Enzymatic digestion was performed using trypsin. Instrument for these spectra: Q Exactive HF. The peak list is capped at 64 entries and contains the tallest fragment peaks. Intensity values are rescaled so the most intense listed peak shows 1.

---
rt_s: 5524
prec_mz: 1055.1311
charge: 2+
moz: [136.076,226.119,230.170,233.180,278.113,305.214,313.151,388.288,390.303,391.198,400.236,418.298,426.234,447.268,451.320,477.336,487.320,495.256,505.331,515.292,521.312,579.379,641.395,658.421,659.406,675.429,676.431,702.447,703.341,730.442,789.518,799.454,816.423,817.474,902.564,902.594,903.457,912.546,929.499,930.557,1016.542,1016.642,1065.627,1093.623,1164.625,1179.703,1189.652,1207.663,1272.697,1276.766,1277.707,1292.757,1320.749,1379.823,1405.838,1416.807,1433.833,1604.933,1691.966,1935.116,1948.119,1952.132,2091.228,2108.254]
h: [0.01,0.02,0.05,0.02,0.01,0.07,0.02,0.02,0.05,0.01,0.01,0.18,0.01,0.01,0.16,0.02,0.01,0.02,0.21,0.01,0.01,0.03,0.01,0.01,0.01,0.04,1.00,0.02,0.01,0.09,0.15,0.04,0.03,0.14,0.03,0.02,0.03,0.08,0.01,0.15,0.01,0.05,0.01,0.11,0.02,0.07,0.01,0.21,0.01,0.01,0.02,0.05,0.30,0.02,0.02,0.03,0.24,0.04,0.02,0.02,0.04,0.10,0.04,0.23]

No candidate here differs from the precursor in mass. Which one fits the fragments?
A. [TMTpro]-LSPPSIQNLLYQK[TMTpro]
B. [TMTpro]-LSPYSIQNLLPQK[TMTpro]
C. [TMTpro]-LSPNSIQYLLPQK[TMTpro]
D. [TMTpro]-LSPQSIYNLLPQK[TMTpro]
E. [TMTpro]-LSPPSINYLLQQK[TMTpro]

It's D: [TMTpro]-LSPQSIYNLLPQK[TMTpro]. The matched b and y ions number 6 for A, 14 for B, 12 for C, 19 for D and 6 for E.

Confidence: firm
Matched peaks: 451.320 = y1, 579.379 = y2, 676.431 = y3, 789.518 = y4, 902.594 = y5, 1016.642 = y6, 1179.703 = y7, 1379.823 = y9, 1604.933 = y11, 1691.966 = y12, 418.298 = b1, 505.331 = b2, 730.442 = b4, 817.474 = b5, 930.557 = b6, 1093.623 = b7, 1207.663 = b8, 1320.749 = b9, 1433.833 = b10, 658.421 = y3-H2O, 659.406 = y3-NH3, 487.320 = b2-H2O, 912.546 = b6-H2O, 1189.652 = b8-H2O, 1416.807 = b10-NH3, 390.303 = a1, 477.336 = a2, 702.447 = a4, 902.564 = a6, 1065.627 = a7, 1292.757 = a9, 1405.838 = a10, 226.119 = internal-PQ, 278.113 = internal-YN, 313.151 = internal-SPQ, 391.198 = internal-IYN, 426.234 = internal-PQSI, 703.341 = internal-PQSIYN, 136.076 = Y immonium, 305.214 = whole tag